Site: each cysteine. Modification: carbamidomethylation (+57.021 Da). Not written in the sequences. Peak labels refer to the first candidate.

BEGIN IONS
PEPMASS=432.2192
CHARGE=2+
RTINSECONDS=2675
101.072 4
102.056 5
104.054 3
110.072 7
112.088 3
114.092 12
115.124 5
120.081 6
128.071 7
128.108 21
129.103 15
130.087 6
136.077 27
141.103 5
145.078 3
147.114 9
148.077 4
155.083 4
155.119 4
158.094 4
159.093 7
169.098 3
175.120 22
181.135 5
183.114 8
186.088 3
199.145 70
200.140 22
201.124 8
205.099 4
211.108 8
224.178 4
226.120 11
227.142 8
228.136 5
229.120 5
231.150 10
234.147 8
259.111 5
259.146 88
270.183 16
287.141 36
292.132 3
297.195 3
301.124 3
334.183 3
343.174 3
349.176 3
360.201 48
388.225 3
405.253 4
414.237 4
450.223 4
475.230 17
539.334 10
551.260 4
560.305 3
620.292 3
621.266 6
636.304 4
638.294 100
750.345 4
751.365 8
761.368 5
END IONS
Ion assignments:
147.114  y1
234.147  y2
349.176  y3
450.223  y4
636.304  y5
750.345  y6
228.136  b2
129.103  y1-H2O
130.087  y1-NH3
211.108  b2-NH3
200.140  a2
159.093  immonium W
Proposed peptide: INWTDSK
Certainty: 0.90
Mods: none; Elemental formula: C38H58N10O13; Calculated monoisotopic mass: 862.4185 Da; Explained intensity: 13%; From protein: Presequence protease, mitochondrial (A0A8R2R3P3); Position in protein: 811-817; Protein's organism: Bombyx mori

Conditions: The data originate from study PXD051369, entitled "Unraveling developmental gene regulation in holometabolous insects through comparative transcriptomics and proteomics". Organism(s): Bombyx mori. The sample: material: whole animal; time: egg, freshly laid (white); stage: egg. Proteins were subjected to digestion with trypsin. For these measurements the instrument was Orbitrap Exploris 480 and fragmentation was done by HCD.